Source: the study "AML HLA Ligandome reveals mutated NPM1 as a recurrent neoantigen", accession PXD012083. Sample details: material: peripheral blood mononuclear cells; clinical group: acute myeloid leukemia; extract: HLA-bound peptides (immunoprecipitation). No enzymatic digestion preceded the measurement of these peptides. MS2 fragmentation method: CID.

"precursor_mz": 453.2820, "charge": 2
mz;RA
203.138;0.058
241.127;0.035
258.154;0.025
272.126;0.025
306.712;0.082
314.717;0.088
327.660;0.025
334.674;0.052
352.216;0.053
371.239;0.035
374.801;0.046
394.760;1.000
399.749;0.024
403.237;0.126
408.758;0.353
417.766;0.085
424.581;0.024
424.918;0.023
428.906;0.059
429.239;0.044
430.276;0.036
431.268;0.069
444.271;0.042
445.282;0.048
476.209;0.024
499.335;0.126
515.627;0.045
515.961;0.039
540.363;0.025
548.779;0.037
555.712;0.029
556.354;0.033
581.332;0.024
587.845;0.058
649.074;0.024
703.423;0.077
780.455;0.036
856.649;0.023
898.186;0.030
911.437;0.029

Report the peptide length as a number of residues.
A total of 8 residues.

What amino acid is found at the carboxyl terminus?
A, alanine.

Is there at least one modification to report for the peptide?
No, none.

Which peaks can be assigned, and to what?
ion	m/z
b7 2+	408.758
b4	499.335
b6	703.423
y2	203.138
b6 2+	352.216
prec-H2O 2+	444.271
b3	371.239
b2-NH3	241.127
b5	556.354
b2	258.154
b7-H2O 2+	399.749

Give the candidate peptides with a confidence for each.
TRIKGFIA (confidence 0.99)

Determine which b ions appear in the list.
b2, b3, b4, b5, b6 and b7.

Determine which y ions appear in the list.
y2.

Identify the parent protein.
Vesicle transport protein SFT2B (SFT2D2, O95562), residues 32 to 39.